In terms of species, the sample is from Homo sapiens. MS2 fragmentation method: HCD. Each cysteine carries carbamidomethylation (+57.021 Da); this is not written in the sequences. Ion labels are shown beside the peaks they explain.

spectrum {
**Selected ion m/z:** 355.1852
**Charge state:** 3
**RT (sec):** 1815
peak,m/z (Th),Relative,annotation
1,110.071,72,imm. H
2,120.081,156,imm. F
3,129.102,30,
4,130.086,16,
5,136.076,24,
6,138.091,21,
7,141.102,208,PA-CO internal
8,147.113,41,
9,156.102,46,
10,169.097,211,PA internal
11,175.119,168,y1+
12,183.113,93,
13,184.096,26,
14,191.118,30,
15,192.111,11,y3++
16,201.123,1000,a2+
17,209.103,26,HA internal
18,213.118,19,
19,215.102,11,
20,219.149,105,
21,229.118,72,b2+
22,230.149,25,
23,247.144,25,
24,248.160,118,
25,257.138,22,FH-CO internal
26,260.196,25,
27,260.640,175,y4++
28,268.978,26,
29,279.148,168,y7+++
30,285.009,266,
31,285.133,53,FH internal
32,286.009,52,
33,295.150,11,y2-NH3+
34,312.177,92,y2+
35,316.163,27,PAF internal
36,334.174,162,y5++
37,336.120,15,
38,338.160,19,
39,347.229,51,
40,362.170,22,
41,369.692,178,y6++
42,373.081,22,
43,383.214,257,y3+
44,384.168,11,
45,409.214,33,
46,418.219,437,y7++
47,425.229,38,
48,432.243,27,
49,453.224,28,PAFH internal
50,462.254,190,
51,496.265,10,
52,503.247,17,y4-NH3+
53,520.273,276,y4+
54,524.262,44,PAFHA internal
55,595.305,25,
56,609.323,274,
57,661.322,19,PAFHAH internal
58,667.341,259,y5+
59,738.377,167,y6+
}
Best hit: DLPAFHAHR
Certainty: 99%
Modifications: none | Calculated mass: 1062.5359 Da | Matched intensity: 71% | Cleavages seen: 7 of 8 | Source protein: Cytochrome P450 2E1 (CYP2E1, P05181) | Organism: Homo sapiens | Measured neutral mass: 1062.534 Da | Order not shown by the fragments: D1-L2
Probably mixed in: VFDVTK [z=2] - y1+ 147.11, b2+ 247.14, y2+ 248.16, y3+ 347.23, b3+ 362.17, y4+ 462.25, y5+ 609.32